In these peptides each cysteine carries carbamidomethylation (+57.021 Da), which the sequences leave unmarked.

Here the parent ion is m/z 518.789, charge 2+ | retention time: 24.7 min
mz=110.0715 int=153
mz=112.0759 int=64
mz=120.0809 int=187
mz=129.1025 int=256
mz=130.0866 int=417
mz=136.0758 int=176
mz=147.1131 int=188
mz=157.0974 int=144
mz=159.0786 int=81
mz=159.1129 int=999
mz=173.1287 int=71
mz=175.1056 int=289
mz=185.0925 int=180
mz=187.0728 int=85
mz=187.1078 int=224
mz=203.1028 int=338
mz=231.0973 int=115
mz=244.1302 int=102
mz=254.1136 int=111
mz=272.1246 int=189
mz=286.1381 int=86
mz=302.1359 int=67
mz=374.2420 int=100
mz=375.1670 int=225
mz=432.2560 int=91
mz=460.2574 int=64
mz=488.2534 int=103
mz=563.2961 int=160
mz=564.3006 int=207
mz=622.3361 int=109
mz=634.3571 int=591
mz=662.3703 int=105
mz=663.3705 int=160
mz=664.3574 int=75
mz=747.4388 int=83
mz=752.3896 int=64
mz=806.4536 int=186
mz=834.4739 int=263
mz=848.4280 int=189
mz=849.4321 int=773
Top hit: TTSLPYNIK - confident, 99%
PTMs: none
Chemical formula: C47H77N11O15
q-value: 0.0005
Residues the ladder does not order: P5-Y6, N7-I8
Peaks accounted for:
129.1025 → y1-H2O
130.0866 → y1-NH3
136.0758 → imm(Y)
147.1131 → y1
175.1056 → a2
185.0925 → b2-H2O
203.1028 → b2
272.1246 → b3-H2O
374.2420 → y3
375.1670 → internal-PYN
488.2534 → internal-LPYN
634.3571 → y5
747.4388 → y6
834.4739 → y7

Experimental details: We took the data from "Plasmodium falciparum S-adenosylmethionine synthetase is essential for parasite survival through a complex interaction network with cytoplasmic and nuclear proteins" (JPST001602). The sample: organism: Plasmodium falciparum; strain: NF54; extract: streptavidin pull-down of biotinylated proteins; method: nanoLC-MS/MS Orbitrap Exploris 480 DDA positive mode. Digestion was done with trypsin. Fragmentation used: HCD.